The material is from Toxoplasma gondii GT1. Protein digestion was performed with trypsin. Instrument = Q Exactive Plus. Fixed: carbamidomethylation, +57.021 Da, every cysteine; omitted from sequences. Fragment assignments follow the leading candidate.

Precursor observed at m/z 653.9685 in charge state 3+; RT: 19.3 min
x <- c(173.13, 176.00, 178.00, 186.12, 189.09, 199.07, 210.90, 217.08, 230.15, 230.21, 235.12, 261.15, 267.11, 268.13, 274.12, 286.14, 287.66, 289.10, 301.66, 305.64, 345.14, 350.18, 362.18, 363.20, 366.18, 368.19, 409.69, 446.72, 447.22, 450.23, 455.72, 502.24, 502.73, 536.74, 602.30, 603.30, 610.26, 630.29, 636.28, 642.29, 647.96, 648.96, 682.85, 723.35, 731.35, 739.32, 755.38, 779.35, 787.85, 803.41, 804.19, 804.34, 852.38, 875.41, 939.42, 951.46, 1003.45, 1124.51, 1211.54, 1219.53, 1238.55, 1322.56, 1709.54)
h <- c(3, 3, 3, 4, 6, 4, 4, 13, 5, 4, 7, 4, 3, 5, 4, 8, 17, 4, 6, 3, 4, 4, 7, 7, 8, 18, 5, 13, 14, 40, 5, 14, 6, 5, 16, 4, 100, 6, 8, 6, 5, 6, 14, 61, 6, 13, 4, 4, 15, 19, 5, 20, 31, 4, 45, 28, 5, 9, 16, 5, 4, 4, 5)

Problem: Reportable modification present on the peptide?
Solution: Nope.

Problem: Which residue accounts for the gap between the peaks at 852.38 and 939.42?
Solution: The difference is 87.04, which corresponds to serine (S), residue mass 87.03.

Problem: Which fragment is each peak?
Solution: 363.20 [y3 +STR] | 450.23 [y4 +S] | 610.26 [y5 +C] | 305.64 [y5²⁺] | 723.35 [y6 +L] | 362.18 [y6²⁺] | 852.38 [y7 +E] | 939.42 [y8 +S] | 1124.51 [y10 +GQ] | 1211.54 [y11 +S] | 739.32 [y13²⁺ +HE] | 787.85 [y14²⁺ +P] | 447.22 [b9²⁺] | 1322.56 [y12-H2O] | 779.35 [y14-NH3²⁺] | 368.19 [b4-H2O] | 602.30 [b6-H2O] | 603.30 [b6-NH3] | 301.66 [b6-H2O²⁺] | 731.35 [b7-H2O] | 366.18 [b7-H2O²⁺] | 409.69 [b8-H2O²⁺] | 875.41 [b9-H2O] | 1003.45 [b10-H2O] | 502.24 [b10-H2O²⁺] | 502.73 [b10-NH3²⁺] | 1219.53 [b12-H2O] | 647.96 [precursor-H2O³⁺] | 186.12 [int. GK] | 189.09 [int. ST] | 199.07 [int. ES-H2O] | 217.08 [int. ES] | 235.12 [int. PH] | 345.14 [int. QSE]

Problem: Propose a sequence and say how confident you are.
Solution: EGKAPHESGQSELCSSTR
Confidence in the match: firm

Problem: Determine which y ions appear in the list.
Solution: y3, y4, y5, y6, y7, y8, y10, y11, y13 and y14.

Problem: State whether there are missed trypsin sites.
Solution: Count: 1. Location: after K3.

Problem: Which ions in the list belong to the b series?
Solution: b9.